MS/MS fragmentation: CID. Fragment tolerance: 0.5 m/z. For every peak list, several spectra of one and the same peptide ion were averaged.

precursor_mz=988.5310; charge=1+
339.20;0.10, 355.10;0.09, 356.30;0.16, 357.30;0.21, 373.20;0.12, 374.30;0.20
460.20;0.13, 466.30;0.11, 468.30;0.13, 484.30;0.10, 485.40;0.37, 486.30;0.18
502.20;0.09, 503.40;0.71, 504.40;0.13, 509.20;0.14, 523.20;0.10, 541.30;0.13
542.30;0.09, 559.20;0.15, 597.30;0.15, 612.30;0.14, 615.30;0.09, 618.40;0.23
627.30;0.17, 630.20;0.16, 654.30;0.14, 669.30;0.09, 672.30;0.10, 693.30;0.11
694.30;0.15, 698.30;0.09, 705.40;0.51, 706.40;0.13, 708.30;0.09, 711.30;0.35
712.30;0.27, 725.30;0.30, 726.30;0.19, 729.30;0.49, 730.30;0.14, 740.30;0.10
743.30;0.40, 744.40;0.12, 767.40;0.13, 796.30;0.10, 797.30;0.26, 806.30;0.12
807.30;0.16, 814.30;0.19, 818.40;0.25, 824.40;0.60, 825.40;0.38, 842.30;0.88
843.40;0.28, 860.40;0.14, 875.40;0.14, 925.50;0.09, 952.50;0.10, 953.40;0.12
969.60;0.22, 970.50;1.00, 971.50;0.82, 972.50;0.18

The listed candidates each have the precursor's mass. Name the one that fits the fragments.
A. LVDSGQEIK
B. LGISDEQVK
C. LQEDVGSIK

B
Ion matches (b and y): 3 for A, 10 for B and 6 for C.

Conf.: firm
Peak labels:
- 374.30: y3
- 503.40: y4
- 618.40: y5
- 705.40: y6
- 818.40: y7
- 875.40: y8
- 615.30: b6
- 743.30: b7
- 842.30: b8
- 356.30: y3-H2O
- 485.40: y4-H2O
- 468.30: b5-H2O
- 597.30: b6-H2O
- 725.30: b7-H2O
- 824.40: b8-H2O
- 970.50: precursor-H2O
- 504.40: y4 13C
- 706.40: y6 13C
- 744.40: b7 13C
- 825.40: b8-H2O 13C
- 843.40: b8 13C